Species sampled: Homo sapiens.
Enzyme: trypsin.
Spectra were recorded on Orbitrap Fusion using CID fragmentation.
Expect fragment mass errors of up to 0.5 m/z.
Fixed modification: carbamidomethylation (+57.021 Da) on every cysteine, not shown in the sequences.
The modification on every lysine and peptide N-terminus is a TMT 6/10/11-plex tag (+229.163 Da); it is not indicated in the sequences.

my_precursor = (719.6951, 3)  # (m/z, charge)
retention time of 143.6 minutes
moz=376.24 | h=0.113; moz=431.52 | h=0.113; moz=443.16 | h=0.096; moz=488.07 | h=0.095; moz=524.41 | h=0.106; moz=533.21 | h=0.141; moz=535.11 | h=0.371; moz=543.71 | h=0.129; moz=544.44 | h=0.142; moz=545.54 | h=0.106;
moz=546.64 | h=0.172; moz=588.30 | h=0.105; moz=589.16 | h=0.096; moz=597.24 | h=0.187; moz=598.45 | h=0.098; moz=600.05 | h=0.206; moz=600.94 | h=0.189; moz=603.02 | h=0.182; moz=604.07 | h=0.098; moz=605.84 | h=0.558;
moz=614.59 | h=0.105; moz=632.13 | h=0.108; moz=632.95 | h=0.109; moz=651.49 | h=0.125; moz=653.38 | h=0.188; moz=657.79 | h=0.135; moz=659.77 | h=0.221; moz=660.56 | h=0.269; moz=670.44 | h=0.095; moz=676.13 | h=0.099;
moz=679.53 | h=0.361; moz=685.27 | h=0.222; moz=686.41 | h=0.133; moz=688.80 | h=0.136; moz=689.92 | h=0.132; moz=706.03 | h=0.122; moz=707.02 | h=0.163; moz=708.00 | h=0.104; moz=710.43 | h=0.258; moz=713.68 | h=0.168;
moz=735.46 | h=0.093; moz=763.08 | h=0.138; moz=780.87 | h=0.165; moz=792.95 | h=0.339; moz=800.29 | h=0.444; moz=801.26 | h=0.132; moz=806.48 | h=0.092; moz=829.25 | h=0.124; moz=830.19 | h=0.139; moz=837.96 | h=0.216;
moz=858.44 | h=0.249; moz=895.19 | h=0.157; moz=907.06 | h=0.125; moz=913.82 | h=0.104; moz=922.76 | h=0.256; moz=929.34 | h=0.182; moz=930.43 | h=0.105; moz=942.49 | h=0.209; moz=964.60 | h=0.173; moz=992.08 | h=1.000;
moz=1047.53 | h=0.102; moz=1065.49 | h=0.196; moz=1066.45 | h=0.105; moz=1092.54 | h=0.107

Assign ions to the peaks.
y6 = 685.27; y7 = 800.29; y8 = 929.34; y9++ = 546.64; y10++ = 597.24; b7 = 1065.49; b9++ = 679.53; b13++ = 907.06; b14++ = 942.49; b15++ = 992.08; b7-H2O = 1047.53; b8-H2O++ = 605.84; y7 isotope = 801.26; y8 isotope = 930.43; b7 isotope = 1066.45

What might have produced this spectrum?
#1 VYIDPFTYEDPNEAVR | 0.99

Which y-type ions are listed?
y6, y7, y8, y9 and y10.

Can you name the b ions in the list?
b7, b9, b13, b14 and b15.

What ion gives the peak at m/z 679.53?
m/z 679.53, ion b9++, the first 9 residues (VYIDPFTYE), charge 2+.